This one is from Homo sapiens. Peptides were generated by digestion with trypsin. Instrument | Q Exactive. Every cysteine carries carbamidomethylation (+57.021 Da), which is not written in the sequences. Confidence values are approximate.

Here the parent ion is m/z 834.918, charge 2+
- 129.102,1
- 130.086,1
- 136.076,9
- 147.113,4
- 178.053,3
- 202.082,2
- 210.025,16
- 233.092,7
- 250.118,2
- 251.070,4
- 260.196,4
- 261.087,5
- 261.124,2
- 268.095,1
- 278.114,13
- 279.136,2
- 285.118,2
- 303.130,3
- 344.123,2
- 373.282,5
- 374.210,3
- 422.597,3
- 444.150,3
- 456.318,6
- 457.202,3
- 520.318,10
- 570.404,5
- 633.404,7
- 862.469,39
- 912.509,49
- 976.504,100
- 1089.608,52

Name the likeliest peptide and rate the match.
YNSNTLNNDIM[Oxidation]LIK
Estimated confidence: 99%
Runners-up: -

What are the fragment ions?
147.113 y1, 260.196 y2, 373.282 y3, 520.318 y4, 633.404 y5, 862.469 y7, 976.504 y8, 1089.608 y9, 278.114 b2, 129.102 y1-18, 130.086 y1-17, 456.318 y4-64, 261.087 b2-17, 250.118 a2, 202.082 int(NS), 285.118 int(SNT-18), 303.130 int(SNT), 344.123 int(NND), 374.210 int(IM[Oxidation]L), 457.202 int(LNND), 136.076 immonium Y

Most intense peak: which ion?
m/z: 976.504 | Ion: y8 | Description: the last 8 residues (NNDIMLIK), charge 1+

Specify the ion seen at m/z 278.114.
Ion: b2. m/z: 278.114. Corresponds to the first 2 residues (YN), charge 1+.

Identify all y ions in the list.
y1, y2, y3, y4, y5, y7, y8 and y9.

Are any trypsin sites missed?
No, none.